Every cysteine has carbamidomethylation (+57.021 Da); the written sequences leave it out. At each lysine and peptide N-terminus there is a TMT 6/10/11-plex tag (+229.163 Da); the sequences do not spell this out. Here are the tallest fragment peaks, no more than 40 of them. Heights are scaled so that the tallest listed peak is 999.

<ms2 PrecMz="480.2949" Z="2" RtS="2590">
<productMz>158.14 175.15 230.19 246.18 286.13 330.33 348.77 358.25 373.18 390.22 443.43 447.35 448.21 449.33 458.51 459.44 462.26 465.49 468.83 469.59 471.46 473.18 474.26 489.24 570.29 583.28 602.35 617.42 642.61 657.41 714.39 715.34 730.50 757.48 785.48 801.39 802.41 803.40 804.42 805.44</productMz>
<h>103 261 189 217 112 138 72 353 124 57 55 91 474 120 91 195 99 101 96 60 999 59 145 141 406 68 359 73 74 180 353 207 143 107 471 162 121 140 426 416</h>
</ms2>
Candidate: QIVSGAR, near certain
PTMs: only the fixed ones | Formula: C38[13C]4H75N12[15N]O12 | Mass error: -1.1 ppm
Assignments: y1 (175.15), y2 (246.18), y4 (390.22), y5 (489.24), y6 (602.35), b1 (358.25), b3 (570.29), b4 (657.41), b5 (714.39), b6 (785.48), y1-NH3 (158.14), y3-NH3 (286.13), y4-NH3 (373.18), a1 (330.33), a2 (443.43), a6 (757.48), parent-H2O 2+ (471.46), b5 isotope (715.34)

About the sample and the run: The sample was prepared from Paratrimastix pyriformis. Sample conditions: material: cells; tmt channels: differential centrifugation subcellular fractions (LOPIT). Proteins were proteolysed with trypsin. Instrument = Orbitrap Fusion; fragmentation = CID. Fragment masses are of low resolution, good to about 0.5 m/z.